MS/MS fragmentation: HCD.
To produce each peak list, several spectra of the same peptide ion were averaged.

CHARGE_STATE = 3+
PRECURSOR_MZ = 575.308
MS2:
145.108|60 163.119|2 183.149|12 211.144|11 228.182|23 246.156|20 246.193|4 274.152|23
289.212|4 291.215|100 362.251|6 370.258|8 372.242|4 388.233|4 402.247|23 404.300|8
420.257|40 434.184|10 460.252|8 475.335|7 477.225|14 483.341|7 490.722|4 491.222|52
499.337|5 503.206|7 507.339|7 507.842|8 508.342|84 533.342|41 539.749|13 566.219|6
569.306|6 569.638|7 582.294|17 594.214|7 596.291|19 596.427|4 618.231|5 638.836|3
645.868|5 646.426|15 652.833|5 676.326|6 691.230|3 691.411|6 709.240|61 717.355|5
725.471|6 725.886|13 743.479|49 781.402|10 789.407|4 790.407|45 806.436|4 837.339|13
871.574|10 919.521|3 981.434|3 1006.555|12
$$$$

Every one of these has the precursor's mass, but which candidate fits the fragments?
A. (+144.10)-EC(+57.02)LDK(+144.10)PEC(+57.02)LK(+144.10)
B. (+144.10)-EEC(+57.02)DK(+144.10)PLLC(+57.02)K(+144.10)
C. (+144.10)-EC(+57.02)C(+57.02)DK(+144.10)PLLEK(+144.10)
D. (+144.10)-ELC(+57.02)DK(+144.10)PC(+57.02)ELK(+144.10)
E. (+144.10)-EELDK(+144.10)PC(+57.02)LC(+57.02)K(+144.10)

C, sequence (+144.10)-EC(+57.02)C(+57.02)DK(+144.10)PLLEK(+144.10).

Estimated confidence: 99%
Labelled peaks: y1 +K(+144.10) at 291.215 | y2 +E at 420.257 | y3 +L at 533.342 | y4 +L at 646.426 | y5 +P at 743.479 | y5²⁺ at 372.242 | y6²⁺ +K(+144.10) at 508.342 | y8²⁺ +C(+57.02)D at 645.868 | y9²⁺ +C(+57.02) at 725.886 | b1 +(+144.10)-E at 274.152 | b2 +C(+57.02) at 434.184 | b3 +C(+57.02) at 594.214 | b4 +D at 709.240 | b5 +K(+144.10) at 981.434 | b5²⁺ at 491.222 | b6²⁺ +P at 539.749 | b7²⁺ +L at 596.291 | b8²⁺ +L at 652.833 | b9²⁺ +E at 717.355 | y2-H2O at 402.247 | y5-H2O at 725.471 | y6-H2O²⁺ at 499.337 | b4-H2O at 691.230 | a1 at 246.156 | a3 at 566.219 | precursor-H2O³⁺ at 569.306 | internal PL-CO at 183.149 | internal PL at 211.144 | internal K(+144.10)P at 370.258 | internal DK(+144.10) at 388.233 | internal K(+144.10)PL at 483.341 | internal K(+144.10)PLL at 596.427 | intact tag at 145.108 | precursor-H2O³⁺ iso1 at 569.638